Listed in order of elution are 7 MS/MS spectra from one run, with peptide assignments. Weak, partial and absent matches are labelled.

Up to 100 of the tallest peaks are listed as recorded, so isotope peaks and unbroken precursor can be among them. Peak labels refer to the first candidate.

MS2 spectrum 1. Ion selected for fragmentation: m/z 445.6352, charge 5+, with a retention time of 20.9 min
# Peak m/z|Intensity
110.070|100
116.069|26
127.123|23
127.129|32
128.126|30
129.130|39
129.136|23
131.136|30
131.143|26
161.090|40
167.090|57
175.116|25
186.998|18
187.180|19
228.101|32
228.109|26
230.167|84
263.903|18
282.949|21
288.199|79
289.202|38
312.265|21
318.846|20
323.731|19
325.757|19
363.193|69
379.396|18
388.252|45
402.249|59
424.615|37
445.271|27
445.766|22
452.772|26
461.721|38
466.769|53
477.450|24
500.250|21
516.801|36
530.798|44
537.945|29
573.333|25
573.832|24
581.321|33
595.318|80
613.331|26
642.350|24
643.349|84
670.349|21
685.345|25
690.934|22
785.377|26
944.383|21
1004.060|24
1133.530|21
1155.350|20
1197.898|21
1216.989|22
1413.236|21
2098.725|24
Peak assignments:
| m/z | ion |
|---|---|
| 110.070 | immonium H |
| 127.123 | reporter ion |
| 127.129 | reporter ion |
| 128.126 | reporter ion |
| 129.130 | reporter ion |
| 129.136 | reporter ion |
| 131.136 | reporter ion |
| 131.143 | reporter ion |
| 175.116 | y1+ |
| 230.167 | tag ion |
| 363.193 | y3+ |
| 402.249 | b3++ |
| 461.721 | y7++ |
| 466.769 | b4++ |
| 500.250 | y4+ |
| 530.798 | b5++ |
| 537.945 | b9+++ |
| 595.318 | b6++ |
| 613.331 | y5+ |
| 643.349 | b7-NH3++ |
Sequences that fit:
#1 [TMT6plex]-SK[TMT6plex]EEQELH[Carbamidomethyl]DIHSTR: 0.30
#2 [TMT6plex]-SK[TMT6plex]EEQELHD[Carbamidomethyl]IHSTR: 0.25
#3 [TMT6plex]-SK[TMT6plex]EEQELHDIH[Carbamidomethyl]STR: 0.20

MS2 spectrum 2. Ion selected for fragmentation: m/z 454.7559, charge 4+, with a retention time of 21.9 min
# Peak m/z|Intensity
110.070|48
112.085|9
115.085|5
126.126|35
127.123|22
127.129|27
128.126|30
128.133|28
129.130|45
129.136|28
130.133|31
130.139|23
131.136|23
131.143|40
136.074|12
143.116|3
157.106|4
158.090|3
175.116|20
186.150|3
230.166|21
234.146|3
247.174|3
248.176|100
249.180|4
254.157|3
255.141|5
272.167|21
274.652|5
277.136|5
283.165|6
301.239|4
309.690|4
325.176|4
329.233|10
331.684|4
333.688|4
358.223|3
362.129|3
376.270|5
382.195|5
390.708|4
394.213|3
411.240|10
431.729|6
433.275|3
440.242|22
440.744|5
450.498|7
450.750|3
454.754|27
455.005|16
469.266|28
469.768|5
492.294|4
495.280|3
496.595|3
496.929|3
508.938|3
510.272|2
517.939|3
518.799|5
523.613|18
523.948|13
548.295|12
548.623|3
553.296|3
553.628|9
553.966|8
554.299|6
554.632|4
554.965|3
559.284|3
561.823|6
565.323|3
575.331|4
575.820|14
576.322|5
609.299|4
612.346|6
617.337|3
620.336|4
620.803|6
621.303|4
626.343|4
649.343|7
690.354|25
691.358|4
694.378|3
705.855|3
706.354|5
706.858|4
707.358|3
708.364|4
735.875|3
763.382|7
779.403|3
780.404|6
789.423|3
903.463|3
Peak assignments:
| m/z | ion |
|---|---|
| 110.070 | immonium H |
| 112.085 | immonium R-NH3 |
| 126.126 | reporter ion |
| 127.123 | reporter ion |
| 127.129 | reporter ion |
| 128.126 | reporter ion |
| 128.133 | reporter ion |
| 129.130 | reporter ion |
| 129.136 | reporter ion |
| 130.133 | reporter ion |
| 130.139 | reporter ion |
| 131.136 | reporter ion |
| 131.143 | reporter ion |
| 136.074 | immonium Y |
| 157.106 | y1-H2O+ |
| 158.090 | y1-NH3+ |
| 175.116 | y1+ |
| 230.166 | tag ion |
| 254.157 | y2-H2O+ |
| 255.141 | y2-NH3+ |
| 272.167 | y2+ |
| 274.652 | y4-NH3++ |
| 283.165 | y4++ |
| 325.176 | y5-NH3++ |
| 333.688 | y5++ |
| 382.195 | y6-NH3++ |
| 390.708 | y6++ |
| 411.240 | y3-NH3+ |
| 431.729 | y7-NH3++ |
| 440.242 | y7++ |
| 440.744 | y7++ 13C |
| 548.295 | y4-NH3+ |
| 565.323 | y4+ |
| 620.803 | y10-H2O++ |
| 621.303 | y10-H2O++ 13C |
| 649.343 | y5-NH3+ |
| 763.382 | y6-NH3+ |
| 780.404 | y6+ |
Sequences that fit:
#1 [TMT6plex]-ARVYTDVNTHRPR with an M+2 precursor: 0.90

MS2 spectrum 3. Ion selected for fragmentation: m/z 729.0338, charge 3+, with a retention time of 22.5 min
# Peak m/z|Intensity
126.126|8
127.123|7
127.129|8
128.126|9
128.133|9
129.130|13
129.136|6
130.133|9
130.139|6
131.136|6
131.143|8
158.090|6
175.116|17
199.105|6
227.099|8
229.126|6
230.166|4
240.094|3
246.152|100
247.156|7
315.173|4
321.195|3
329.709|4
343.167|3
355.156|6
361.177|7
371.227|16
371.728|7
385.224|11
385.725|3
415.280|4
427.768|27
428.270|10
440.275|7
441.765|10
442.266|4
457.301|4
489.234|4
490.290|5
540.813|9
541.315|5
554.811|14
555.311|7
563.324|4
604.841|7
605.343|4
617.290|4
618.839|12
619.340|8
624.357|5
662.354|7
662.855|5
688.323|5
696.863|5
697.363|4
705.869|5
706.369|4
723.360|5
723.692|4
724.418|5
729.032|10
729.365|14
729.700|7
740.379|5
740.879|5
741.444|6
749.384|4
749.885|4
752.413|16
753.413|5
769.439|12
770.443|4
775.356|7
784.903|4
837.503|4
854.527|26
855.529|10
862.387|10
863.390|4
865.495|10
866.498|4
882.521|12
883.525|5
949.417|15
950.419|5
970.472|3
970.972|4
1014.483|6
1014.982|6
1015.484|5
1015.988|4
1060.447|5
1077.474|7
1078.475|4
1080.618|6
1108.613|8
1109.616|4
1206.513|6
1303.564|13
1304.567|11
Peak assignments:
| m/z | ion |
|---|---|
| 126.126 | reporter ion |
| 127.123 | reporter ion |
| 127.129 | reporter ion |
| 128.126 | reporter ion |
| 128.133 | reporter ion |
| 129.130 | reporter ion |
| 129.136 | reporter ion |
| 130.133 | reporter ion |
| 130.139 | reporter ion |
| 131.136 | reporter ion |
| 131.143 | reporter ion |
| 158.090 | y1-NH3+ |
| 175.116 | y1+ |
| 199.105 | internal-PE-CO |
| 227.099 | internal-PE |
| 229.126 | y2-NH3+ |
| 230.166 | tag ion |
| 246.152 | y2+ |
| 247.156 | y2+ 13C |
| 321.195 | b4++ |
| 343.167 | y3-H2O+ |
| 355.156 | internal-PEQ |
| 361.177 | y3+ |
| 385.224 | b5++ |
| 385.725 | b5++ 13C |
| 440.275 | b2-NH3+ |
| 441.765 | b6++ |
| 442.266 | b6++ 13C |
| 457.301 | b2+ |
| 489.234 | y4+ |
| 490.290 | b7++ |
| 554.811 | b8++ |
| 555.311 | b8++ 13C |
| 617.290 | y5+ |
| 618.839 | b9++ |
| 619.340 | b9++ 13C |
| 624.357 | b4-NH3+ |
| 662.354 | b10++ |
| 662.855 | b10++ 13C |
| 688.323 | y6+ |
| 696.863 | b11-H2O++ |
| 697.363 | b11-H2O++ 13C |
| 705.869 | b11++ |
| 706.369 | b11++ 13C |
| 723.360 | prec-NH3+++ |
| 723.692 | prec-NH3+++ 13C |
| 729.032 | prec+++ |
| 729.365 | prec+++ 13C |
| 729.700 | prec+++ 13C2 |
| 740.379 | b12-H2O++ |
| 740.879 | b12-H2O++ 13C |
| 741.444 | a5+ |
| 749.384 | b12++ |
| 749.885 | b12++ 13C |
| 752.413 | b5-NH3+ |
| 753.413 | b5-NH3+ 13C |
| 769.439 | b5+ |
| 770.443 | b5+ 13C |
| 775.356 | y7+ |
| 784.903 | b13++ |
| 854.527 | a6+ |
| 855.529 | a6+ 13C |
| 862.387 | y8+ |
| 863.390 | y8+ 13C |
| 865.495 | b6-NH3+ |
| 866.498 | b6-NH3+ 13C |
| 882.521 | b6+ |
| 883.525 | b6+ 13C |
| 949.417 | y9+ |
| 950.419 | y9+ 13C |
| 970.472 | b16++ |
| 970.972 | b16++ 13C |
| 1060.447 | y10-NH3+ |
| 1077.474 | y10+ |
| 1078.475 | y10+ 13C |
| 1080.618 | a8+ |
| 1108.613 | b8+ |
| 1109.616 | b8+ 13C |
| 1206.513 | y11+ |
| 1303.564 | y12+ |
| 1304.567 | y12+ 13C |
Sequences that fit:
#1 [TMT6plex]-ARPSQLPEQSSSAQQN[Deamidated]AR: 0.99

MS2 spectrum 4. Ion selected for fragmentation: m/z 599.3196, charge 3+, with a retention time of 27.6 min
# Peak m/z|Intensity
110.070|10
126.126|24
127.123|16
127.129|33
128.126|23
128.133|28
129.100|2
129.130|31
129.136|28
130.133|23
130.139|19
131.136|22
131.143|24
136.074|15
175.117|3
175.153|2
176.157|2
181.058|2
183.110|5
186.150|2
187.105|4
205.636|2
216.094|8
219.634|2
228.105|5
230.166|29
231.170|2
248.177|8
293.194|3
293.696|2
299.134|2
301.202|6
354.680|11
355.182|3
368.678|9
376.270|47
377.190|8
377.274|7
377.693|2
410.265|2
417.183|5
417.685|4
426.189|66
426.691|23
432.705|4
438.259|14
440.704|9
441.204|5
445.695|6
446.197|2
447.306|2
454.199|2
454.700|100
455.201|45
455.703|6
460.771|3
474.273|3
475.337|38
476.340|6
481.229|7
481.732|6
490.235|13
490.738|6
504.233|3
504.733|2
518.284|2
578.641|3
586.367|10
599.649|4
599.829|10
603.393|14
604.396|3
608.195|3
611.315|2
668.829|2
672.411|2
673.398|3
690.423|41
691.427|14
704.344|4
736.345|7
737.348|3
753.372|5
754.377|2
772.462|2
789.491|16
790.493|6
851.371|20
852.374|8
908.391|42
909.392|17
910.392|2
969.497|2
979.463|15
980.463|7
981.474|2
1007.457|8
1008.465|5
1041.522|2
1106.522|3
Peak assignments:
| m/z | ion |
|---|---|
| 110.070 | immonium H |
| 126.126 | reporter ion |
| 127.123 | reporter ion |
| 127.129 | reporter ion |
| 128.126 | reporter ion |
| 128.133 | reporter ion |
| 129.130 | reporter ion |
| 129.136 | reporter ion |
| 130.133 | reporter ion |
| 130.139 | reporter ion |
| 131.136 | reporter ion |
| 131.143 | reporter ion |
| 187.105 | internal-VS |
| 216.094 | internal-SQ |
| 219.634 | b2++ |
| 230.166 | tag ion |
| 231.170 | tag ion 13C |
| 301.202 | b1+ |
| 368.678 | b6++ |
| 376.270 | y1+ |
| 377.274 | y1+ 13C |
| 410.265 | a2+ |
| 417.183 | b7-H2O++ |
| 417.685 | b7-H2O++ 13C |
| 426.189 | b7++ |
| 426.691 | b7++ 13C |
| 438.259 | b2+ |
| 445.695 | b8-H2O++ |
| 446.197 | b8-H2O++ 13C |
| 454.700 | b8++ |
| 455.201 | b8++ 13C |
| 455.703 | b8++ 13C2 |
| 475.337 | y2+ |
| 476.340 | y2+ 13C |
| 504.233 | b9++ |
| 504.733 | b9++ 13C |
| 586.367 | y3-NH3+ |
| 603.393 | y3+ |
| 604.396 | y3+ 13C |
| 672.411 | y4-H2O+ |
| 673.398 | y4-NH3+ |
| 690.423 | y4+ |
| 691.427 | y4+ 13C |
| 736.345 | b6+ |
| 737.348 | b6+ 13C |
| 772.462 | y5-NH3+ |
| 789.491 | y5+ |
| 790.493 | y5+ 13C |
| 851.371 | b7+ |
| 852.374 | b7+ 13C |
| 908.391 | b8+ |
| 909.392 | b8+ 13C |
| 910.392 | b8+ 13C2 |
| 979.463 | a9+ |
| 980.463 | a9+ 13C |
| 981.474 | a9+ 13C2 |
| 1007.457 | b9+ |
| 1008.465 | b9+ 13C |
| 1106.522 | b10+ |
Sequences that fit:
#1 [TMT6plex]-AHS[Dehydrated]DGGDGVVSQVK[TMT6plex]: 0.55
#2 [TMT6plex]-AHSD[Dehydrated]GGDGVVSQVK[TMT6plex]: 0.30

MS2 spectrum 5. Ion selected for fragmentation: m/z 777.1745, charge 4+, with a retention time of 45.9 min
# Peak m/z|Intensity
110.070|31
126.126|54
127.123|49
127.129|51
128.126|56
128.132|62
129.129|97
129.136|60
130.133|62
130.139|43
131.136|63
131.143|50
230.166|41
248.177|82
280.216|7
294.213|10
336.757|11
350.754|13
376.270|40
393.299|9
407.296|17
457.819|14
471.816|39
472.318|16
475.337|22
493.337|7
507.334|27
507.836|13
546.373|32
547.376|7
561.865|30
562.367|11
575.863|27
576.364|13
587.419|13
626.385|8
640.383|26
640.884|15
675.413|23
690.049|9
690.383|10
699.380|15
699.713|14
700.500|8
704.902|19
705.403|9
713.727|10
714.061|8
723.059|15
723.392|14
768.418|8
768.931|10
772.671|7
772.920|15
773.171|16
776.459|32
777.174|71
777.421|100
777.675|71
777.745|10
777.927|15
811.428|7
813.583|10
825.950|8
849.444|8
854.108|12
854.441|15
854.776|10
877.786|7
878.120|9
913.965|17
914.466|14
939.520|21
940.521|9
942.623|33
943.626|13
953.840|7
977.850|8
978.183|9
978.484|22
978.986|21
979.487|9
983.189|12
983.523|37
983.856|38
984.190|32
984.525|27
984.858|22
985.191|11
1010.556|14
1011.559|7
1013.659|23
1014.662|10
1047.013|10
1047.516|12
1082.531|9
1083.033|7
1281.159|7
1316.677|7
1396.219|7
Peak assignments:
| m/z | ion |
|---|---|
| 126.126 | reporter ion |
| 127.123 | reporter ion |
| 127.129 | reporter ion |
| 128.126 | reporter ion |
| 128.132 | reporter ion |
| 129.129 | reporter ion |
| 129.136 | reporter ion |
| 130.133 | reporter ion |
| 130.139 | reporter ion |
| 131.136 | reporter ion |
| 131.143 | reporter ion |
| 230.166 | tag ion |
| 294.213 | b1++ |
| 350.754 | b2++ |
| 376.270 | y1+ |
| 407.296 | b3++ |
| 471.816 | b4++ |
| 472.318 | b4++ 13C |
| 587.419 | b1+ |
| 700.500 | b2+ |
| 772.671 | prec-H2O++++ |
| 772.920 | prec-NH3++++ |
| 773.171 | prec-NH3++++ 13C |
| 777.174 | prec++++ |
| 777.421 | prec++++ 13C |
| 777.675 | prec++++ 13C2 |
| 777.927 | prec++++ 13C3 |
| 813.583 | b3+ |
| 942.623 | b4+ |
| 943.626 | b4+ 13C |
| 1082.531 | y14++ |
| 1083.033 | y14++ 13C |
Sequences that fit:
#1 [TMT6plex]-K[TMT6plex]ILEMLFSETDGEEK[TMT6plex]YEK[TMT6plex]: 0.40

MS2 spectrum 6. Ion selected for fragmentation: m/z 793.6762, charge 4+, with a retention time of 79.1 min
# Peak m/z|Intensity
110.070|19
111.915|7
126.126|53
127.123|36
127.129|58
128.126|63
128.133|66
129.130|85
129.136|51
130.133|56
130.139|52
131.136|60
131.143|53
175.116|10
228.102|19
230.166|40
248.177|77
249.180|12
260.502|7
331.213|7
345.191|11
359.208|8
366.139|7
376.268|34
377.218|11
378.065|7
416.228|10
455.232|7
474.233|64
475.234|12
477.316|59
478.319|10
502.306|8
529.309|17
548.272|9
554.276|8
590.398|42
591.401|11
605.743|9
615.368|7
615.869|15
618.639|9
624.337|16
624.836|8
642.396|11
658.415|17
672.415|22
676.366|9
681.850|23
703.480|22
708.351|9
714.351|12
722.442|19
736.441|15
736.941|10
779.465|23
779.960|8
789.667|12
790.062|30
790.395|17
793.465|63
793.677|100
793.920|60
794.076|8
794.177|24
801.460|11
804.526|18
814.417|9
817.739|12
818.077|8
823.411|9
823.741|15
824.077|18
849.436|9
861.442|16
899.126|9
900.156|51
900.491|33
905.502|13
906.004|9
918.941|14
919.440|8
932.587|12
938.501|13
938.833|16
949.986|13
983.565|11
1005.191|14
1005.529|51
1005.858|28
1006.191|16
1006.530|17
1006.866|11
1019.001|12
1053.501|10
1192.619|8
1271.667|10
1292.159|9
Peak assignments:
| m/z | ion |
|---|---|
| 126.126 | reporter ion |
| 127.123 | reporter ion |
| 127.129 | reporter ion |
| 128.126 | reporter ion |
| 128.133 | reporter ion |
| 129.130 | reporter ion |
| 129.136 | reporter ion |
| 130.133 | reporter ion |
| 130.139 | reporter ion |
| 131.136 | reporter ion |
| 131.143 | reporter ion |
| 230.166 | tag ion |
| 331.213 | a1+ |
| 359.208 | b1+ |
| 376.268 | y1+ |
| 474.233 | b2+ |
| 475.234 | b2+ 13C |
| 477.316 | y2+ |
| 478.319 | y2+ 13C |
| 590.398 | y3+ |
| 591.401 | y3+ 13C |
| 618.639 | b12+++ |
| 624.337 | b7++ |
| 624.836 | b7++ 13C |
| 681.850 | b8++ |
| 703.480 | y4+ |
| 714.351 | b15+++ |
| 790.062 | b17+++ |
| 790.395 | b17+++ 13C |
| 793.677 | prec++++ |
| 804.526 | y5+ |
| 861.442 | b19+++ |
| 899.126 | b20+++ |
| 900.156 | y20+++ |
| 900.491 | y20+++ 13C |
| 905.502 | y14++ |
| 906.004 | y14++ 13C |
| 918.941 | b12-NH3++ |
| 919.440 | b12-NH3++ 13C |
| 932.587 | y6+ |
| 938.501 | y21+++ |
| 938.833 | y21+++ 13C |
| 1019.001 | b14-NH3++ |
Sequences that fit:
#1 [TMT6plex]-EN[Deamidated]SLK[TMT6plex]TDDYGRDLSSVQTLLTK[TMT6plex]: 0.98

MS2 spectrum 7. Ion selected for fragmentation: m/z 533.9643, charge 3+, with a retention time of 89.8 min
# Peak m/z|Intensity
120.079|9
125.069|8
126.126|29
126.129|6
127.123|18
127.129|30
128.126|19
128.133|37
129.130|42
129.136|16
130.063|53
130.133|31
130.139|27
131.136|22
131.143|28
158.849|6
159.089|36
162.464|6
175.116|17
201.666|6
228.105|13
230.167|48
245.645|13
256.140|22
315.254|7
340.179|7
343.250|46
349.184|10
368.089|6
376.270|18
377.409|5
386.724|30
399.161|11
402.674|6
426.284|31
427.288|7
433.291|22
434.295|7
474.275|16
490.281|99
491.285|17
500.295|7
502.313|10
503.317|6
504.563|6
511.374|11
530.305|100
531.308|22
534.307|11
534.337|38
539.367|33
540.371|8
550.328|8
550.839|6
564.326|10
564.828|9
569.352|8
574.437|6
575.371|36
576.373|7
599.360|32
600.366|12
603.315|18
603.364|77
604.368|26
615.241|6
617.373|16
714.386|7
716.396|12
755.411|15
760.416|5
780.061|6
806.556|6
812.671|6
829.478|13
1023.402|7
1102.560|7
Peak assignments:
| m/z | ion |
|---|---|
| 126.126 | reporter ion |
| 126.129 | reporter ion |
| 127.123 | reporter ion |
| 127.129 | reporter ion |
| 128.126 | reporter ion |
| 128.133 | reporter ion |
| 129.130 | reporter ion |
| 129.136 | reporter ion |
| 130.133 | reporter ion |
| 130.139 | reporter ion |
| 131.136 | reporter ion |
| 131.143 | reporter ion |
| 159.089 | immonium W |
| 230.167 | tag ion |
| 315.254 | a1+ |
| 343.250 | b1+ |
| 349.184 | y5-NH3++ |
| 376.270 | y1+ |
| 426.284 | b2-CH4SO+ |
| 427.288 | b2-CH4SO+ 13C |
| 433.291 | y2+ |
| 434.295 | y2+ 13C |
| 490.281 | b2+ |
| 491.285 | b2+ 13C |
| 502.313 | y3-H2O+ |
| 503.317 | y3-H2O+ 13C |
| 539.367 | b3-CH4SO+ |
| 540.371 | b3-CH4SO+ 13C |
| 575.371 | a3+ |
| 576.373 | a3+ 13C |
| 599.360 | y4-H2O+ |
| 600.366 | y4-H2O+ 13C |
| 603.364 | b3+ |
| 604.368 | b3+ 13C |
| 617.373 | y4+ |
| 714.386 | y5+ |
Sequences that fit:
#1 [TMT6plex]-IM[Oxidation]LPWD[Dehydrated]PSGK[TMT6plex]: 0.50
#2 [TMT6plex]-IM[Oxidation]LPWDPS[Dehydrated]GK[TMT6plex]: 0.40

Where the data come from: The sample is from Mus musculus. The study tests whether sitagliptin, an antidiabetic drug, reduces L-dopa-induced dyskinesia in a mouse model of Parkinson's disease made by unilateral 6-OHDA lesion. Lesioned mice received L-dopa with vehicle or with sitagliptin for 11 days, and striatal proteomes were compared by TMT 11-plex labelling with high-pH fractionation. Sample details: run type: fraction series; material: striatum; mixed conditions: vehicle + L-dopa and sitagliptin + L-dopa; fraction: fraction 01. Protease used: trypsin. Spectra were recorded on Orbitrap Exploris 240 using HCD fragmentation.